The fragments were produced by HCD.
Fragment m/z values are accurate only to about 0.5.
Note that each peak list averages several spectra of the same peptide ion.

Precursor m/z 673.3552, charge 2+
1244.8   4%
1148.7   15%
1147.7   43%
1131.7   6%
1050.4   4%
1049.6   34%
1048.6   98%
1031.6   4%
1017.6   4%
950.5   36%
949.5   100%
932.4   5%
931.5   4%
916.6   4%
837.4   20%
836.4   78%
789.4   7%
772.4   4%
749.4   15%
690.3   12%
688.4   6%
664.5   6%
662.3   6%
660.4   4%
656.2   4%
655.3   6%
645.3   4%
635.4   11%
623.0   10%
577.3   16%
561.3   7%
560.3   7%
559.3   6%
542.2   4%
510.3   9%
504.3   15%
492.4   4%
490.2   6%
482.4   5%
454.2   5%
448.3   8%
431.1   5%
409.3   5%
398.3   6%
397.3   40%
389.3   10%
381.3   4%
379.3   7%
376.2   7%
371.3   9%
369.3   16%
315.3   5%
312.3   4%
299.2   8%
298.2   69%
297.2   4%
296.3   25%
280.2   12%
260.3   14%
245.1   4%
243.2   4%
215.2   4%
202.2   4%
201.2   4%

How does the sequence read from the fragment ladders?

The precursor has m/z 673.3552 and charge 2+, which gives a neutral mass of 1344.696 Da.

y series (read from the C-terminus; start 19.018, water plus a proton):
y2 260.3: +241.3 = tentatively K/Q + L/I, order unknown
y3 389.3: +129.0 = E
y4 504.3: +115.0 = D
y5 635.4: +131.1 = M
y6 749.4: +114.0 = N
y7 836.4: +87.0 = S
y8 949.5: +113.1 = L/I
y9 1048.6: +99.1 = V
y10 1147.7: +99.1 = V
y11 1244.8: +97.1 = P
Whole peptide (MH+) minus the last y ion: 100.9 = T

b series, N-terminal residue first, counted from a proton (1.007):
b 298.2: +297.2 = a gap (residues unknown)
b 397.3: +99.1 = V
b 510.3: +113.0 = L/I

Reading, N- to C-terminus: TPVVLSNMDE[241.3 Da] (unresolved stretches are given as masses). Read L as L or I.

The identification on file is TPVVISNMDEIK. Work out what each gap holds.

The gap of 241.3 is IK, calculated 241.179.
Calculated mass 1344.696 Da; observed 1344.696 Da.

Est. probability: 99%
Peak annotations: 949.5 y8, 1048.6 y9, 836.4 y7, 298.2 b3, 1147.7 y10, 397.3 b4, 950.5 y8 isotope, 1049.6 y9 isotope, 837.4 y7 isotope, 369.3 a4, 1148.7 y10 isotope, 749.4 y6, 504.3 y4, 260.3 y2, 280.2 b3-H2O, 635.4 y5, 623.0 y11++, 389.3 y3, 371.3 y3-H2O, 510.3 b5, 379.3 b4-H2O, 664.5 parent-H2O++, 398.3 b4 isotope, 482.4 a5, 932.4 y8-NH3, 931.5 y8-H2O, 243.2 y2-NH3, 492.4 b5-H2O, 1244.8 y11, 1031.6 y9-NH3